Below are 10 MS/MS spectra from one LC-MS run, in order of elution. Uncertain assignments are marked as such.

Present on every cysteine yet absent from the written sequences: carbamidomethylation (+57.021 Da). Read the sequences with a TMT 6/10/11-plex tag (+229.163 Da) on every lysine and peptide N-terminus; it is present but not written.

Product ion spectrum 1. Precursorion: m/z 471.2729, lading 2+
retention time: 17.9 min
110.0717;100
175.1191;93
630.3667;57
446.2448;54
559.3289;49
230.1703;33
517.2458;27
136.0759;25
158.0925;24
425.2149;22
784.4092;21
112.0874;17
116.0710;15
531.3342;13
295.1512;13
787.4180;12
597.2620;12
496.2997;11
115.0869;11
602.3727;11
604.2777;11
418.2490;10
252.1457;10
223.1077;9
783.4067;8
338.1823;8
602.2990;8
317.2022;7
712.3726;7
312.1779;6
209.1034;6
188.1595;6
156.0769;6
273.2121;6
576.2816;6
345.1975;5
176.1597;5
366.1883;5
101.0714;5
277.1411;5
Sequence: unidentified

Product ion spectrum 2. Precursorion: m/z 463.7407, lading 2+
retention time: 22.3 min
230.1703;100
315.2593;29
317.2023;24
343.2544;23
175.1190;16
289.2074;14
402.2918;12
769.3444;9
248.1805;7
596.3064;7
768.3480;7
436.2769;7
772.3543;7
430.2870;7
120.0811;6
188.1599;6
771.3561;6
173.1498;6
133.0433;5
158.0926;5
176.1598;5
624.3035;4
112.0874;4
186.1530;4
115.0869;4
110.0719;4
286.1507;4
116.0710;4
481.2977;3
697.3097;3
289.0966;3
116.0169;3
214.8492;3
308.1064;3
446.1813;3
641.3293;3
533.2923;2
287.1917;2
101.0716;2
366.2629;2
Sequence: SSSSSSR
Match confidence: very low
Peaks accounted for:
mz,ion
175.1190,y1+
317.2023,b1+
158.0926,y1-NH3+
289.2074,a1+
112.0874,Imm-R-NH3
230.1703,cleaved tag

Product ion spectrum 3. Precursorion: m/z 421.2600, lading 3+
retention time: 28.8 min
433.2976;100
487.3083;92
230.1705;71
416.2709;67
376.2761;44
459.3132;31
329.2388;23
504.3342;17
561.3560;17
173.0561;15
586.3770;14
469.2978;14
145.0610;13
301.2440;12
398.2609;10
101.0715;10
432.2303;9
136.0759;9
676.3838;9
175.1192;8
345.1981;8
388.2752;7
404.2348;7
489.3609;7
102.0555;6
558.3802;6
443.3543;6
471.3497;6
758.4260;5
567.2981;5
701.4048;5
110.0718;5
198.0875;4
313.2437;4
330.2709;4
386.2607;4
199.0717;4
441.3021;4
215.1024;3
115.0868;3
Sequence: VSAVNGAGK at M+1
Match confidence: high
Peaks accounted for:
mz,ion
376.2761,y1+
433.2976,y2+
504.3342,y3+
561.3560,y4+
329.2388,b1+
416.2709,b2+
487.3083,b3+
586.3770,b4+
398.2609,b2-H2O+
469.2978,b3-H2O+
301.2440,a1+
388.2752,a2+
459.3132,a3+
558.3802,a4+
230.1705,cleaved tag

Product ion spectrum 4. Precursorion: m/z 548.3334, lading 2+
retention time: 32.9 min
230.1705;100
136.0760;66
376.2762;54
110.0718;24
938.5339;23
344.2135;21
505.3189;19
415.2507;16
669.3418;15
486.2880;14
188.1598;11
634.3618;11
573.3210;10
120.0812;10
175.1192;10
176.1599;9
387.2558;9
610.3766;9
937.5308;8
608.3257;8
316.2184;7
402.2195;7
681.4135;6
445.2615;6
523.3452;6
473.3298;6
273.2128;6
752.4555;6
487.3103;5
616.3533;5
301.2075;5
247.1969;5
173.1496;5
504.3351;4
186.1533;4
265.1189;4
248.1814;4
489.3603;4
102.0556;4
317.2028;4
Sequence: unidentified

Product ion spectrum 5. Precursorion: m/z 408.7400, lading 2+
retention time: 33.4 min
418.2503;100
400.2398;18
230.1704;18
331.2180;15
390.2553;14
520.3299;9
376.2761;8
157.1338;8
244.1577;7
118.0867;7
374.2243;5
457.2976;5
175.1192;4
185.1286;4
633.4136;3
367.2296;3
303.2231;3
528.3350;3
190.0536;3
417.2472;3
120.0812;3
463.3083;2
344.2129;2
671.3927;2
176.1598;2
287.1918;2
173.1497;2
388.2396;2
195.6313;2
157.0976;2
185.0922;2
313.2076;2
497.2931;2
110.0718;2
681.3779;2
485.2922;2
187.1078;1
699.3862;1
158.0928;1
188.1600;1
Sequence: unassigned

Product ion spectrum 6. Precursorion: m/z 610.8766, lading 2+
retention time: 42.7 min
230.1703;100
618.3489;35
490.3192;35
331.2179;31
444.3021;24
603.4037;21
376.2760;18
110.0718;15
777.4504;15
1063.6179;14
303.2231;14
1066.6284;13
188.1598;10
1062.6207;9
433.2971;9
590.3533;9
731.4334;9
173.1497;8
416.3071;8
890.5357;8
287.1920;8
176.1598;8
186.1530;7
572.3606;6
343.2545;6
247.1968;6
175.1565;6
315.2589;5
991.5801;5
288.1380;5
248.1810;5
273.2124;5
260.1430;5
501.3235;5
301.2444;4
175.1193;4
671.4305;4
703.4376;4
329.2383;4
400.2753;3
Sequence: TLWGTGK
Match confidence: low
Peaks accounted for:
mz,ion
376.2760,y1+
433.2971,y2+
777.4504,y5+
890.5357,y6+
331.2179,b1+
444.3021,b2+
303.2231,a1+
416.3071,a2+
230.1703,cleaved tag

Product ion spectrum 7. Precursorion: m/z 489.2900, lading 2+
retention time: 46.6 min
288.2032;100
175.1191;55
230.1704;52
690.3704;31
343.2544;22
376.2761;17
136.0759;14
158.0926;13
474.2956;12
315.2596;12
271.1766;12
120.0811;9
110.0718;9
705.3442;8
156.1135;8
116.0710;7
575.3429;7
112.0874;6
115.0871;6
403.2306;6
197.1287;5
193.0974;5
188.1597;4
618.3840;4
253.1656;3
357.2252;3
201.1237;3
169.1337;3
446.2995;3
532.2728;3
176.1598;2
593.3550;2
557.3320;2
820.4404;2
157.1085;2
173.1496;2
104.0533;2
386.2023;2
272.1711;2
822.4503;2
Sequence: unidentified

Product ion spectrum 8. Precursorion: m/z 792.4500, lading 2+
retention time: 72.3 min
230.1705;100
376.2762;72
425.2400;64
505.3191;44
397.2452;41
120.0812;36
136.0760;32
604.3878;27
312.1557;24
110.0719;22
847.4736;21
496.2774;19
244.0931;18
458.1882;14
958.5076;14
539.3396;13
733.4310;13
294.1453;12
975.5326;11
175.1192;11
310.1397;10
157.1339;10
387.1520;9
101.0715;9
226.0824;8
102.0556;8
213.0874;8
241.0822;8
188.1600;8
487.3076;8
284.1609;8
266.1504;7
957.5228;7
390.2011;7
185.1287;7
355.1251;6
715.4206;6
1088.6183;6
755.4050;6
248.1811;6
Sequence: not identified

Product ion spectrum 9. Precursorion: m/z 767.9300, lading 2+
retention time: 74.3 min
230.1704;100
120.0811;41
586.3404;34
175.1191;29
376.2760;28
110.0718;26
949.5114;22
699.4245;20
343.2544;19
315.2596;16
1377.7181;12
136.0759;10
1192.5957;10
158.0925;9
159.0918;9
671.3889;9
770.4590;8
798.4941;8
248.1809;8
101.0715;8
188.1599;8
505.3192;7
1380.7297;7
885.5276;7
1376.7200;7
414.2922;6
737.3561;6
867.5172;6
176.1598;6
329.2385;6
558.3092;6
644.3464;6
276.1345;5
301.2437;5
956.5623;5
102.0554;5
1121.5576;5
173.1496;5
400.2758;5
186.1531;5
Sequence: unassigned

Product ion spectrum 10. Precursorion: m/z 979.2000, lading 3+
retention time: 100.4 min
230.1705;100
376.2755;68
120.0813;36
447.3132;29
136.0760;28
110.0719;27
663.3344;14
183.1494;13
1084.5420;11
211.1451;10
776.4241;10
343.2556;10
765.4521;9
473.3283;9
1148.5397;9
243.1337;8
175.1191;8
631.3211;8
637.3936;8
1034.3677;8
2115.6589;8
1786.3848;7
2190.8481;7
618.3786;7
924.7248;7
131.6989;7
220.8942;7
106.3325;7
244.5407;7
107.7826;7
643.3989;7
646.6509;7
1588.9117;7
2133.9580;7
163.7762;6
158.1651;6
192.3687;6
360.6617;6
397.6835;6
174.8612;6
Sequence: no reliable match

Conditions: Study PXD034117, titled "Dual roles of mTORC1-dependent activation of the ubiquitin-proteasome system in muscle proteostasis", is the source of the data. The origin of the sample is Mus musculus. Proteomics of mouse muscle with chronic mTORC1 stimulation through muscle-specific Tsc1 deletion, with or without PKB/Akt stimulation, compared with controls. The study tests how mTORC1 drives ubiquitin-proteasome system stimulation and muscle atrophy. Experimental condition: material: skeletal muscle. Proteolysis: trypsin. Acquired on Q Exactive HF.